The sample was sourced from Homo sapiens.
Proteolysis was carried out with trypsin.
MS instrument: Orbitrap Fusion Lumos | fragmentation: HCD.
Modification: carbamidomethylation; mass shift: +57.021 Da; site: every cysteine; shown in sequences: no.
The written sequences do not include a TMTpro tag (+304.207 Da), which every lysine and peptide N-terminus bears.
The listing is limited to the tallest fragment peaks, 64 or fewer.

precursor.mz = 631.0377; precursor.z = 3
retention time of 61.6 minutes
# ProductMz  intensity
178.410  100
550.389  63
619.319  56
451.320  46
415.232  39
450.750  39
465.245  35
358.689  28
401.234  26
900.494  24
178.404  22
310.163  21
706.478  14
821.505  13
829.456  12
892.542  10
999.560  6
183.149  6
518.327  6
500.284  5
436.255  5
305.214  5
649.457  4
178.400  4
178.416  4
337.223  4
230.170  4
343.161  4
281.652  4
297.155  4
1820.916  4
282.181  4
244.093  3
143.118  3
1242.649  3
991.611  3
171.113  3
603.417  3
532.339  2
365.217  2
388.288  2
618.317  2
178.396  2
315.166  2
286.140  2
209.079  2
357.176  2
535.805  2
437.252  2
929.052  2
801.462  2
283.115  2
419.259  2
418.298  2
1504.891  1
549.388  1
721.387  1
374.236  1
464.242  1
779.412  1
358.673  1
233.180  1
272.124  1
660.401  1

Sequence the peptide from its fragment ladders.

Precursor neutral mass is 1890.091 Da (m/z 631.0377, charge state 3+).

Start at 19.018 (water plus a proton) and follow the y series from the C-terminus:
y1 451.320: +432.302 = K(+304.21)
y2 550.389: +99.069 = V
y3 649.457: +99.068 = V
y4 706.478: +57.021 = G
y5 821.505: +115.027 = tentatively D
y6 892.542: +71.037 = A
y7 991.611: +99.069 = V
From the last y ion up to MH+: 899.49 = a gap, left open

b series, reading in from the N-terminus, initial value a proton (1.007):
b1 465.245: +464.238 = C(+57.02) with the terminal +304.21
b3 619.319: +154.074 = tentatively G + P, order unknown
b5 829.456: +210.137 = tentatively L/I + P, order unknown
b6 900.494: +71.038 = A
b7 999.560: +99.066 = V
b? 1242.649: +243.089 = tentatively D + Q, or E + N, or G + W, order unknown
Spacing between the final b ion and MH+ minus water: 630.44 = a gap, left open

What the steps support is C[154.074 Da][210.137 Da]AVA[115.027 Da]GVVK; they leave the rest open.

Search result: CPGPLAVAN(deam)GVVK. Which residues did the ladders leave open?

154.074 = PG (calculated 154.074)
210.137 = PL (calculated 210.137)
115.027 = N(deam) (calculated 115.027)
The peptide's calculated mass is 1890.089 Da.

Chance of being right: 99%
Identified fragments: AV-CO internal 143.118, AV internal 171.113, AN(deam)G internal 244.093, N(deam)GV internal 272.124, PLA internal 282.181, VAN(deam) internal 286.140, intact tag 305.214, VAN(deam)G internal 343.161, AVAN(deam) internal 357.176, PGPL internal 365.217, PGPLA internal 436.255, a1 437.252, y1 451.320, b1 465.245, y2 550.389, b3 619.319, y3 649.457, y4 706.478, a5 801.462, y5 821.505, b5 829.456, y6 892.542, b6 900.494, y7 991.611, b7 999.560, b10 1242.649